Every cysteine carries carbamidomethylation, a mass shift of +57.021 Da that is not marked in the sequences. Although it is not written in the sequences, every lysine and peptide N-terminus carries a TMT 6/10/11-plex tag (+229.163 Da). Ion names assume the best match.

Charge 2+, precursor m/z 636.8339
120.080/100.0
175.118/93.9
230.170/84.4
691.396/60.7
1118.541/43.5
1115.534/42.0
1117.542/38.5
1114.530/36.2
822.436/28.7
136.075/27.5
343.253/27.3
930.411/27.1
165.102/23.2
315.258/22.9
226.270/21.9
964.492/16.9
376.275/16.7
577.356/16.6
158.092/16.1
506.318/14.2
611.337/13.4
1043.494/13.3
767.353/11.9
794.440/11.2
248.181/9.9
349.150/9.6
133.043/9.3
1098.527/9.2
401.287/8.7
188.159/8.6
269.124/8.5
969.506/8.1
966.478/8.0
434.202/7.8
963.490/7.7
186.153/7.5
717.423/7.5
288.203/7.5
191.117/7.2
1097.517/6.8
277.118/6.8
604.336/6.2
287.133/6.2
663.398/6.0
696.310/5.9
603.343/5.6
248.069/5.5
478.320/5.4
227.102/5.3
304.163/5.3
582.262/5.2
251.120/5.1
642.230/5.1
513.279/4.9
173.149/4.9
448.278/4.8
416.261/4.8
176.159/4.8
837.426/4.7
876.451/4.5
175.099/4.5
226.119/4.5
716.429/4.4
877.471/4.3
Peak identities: 120.080 (F immonium), 136.075 (Y immonium), 158.092 (y1-NH3), 175.118 (y1), 230.170 (tag ion), 277.118 (internal FE), 287.133 (y2-NH3), 304.163 (y2), 315.258 (a1), 343.253 (b1), 349.150 (internal YAN), 434.202 (y3-NH3), 478.320 (a2), 506.318 (b2), 577.356 (b3), 582.262 (y4), 663.398 (a4), 691.396 (b4), 696.310 (y5), 767.353 (y6), 794.440 (a5), 822.436 (b5), 930.411 (y7), 969.506 (b6)
Candidate peptides:
* LYANMFER | confident, 99%
Mods: only the fixed ones | Molecular formula: C55[13C]4H90N13[15N]O15S | Monoisotopic mass: 1271.6535 Da | Precursor error: -0.2 ppm | Matched intensity: 57% | Backbone bonds with an ion: 7 of 7 | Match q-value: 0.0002

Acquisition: The origin of the sample is Homo sapiens. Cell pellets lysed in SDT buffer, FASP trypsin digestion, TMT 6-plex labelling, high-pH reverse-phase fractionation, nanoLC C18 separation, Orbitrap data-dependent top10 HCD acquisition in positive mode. Recorded for this sample: strain: SaOS-2; material: osteosarcoma cells; tmt mix: MST4 overexpression and empty vector control, three replicates each. The digestion used trypsin. The measurements used Orbitrap Fusion as the mass spectrometer and HCD for fragmentation.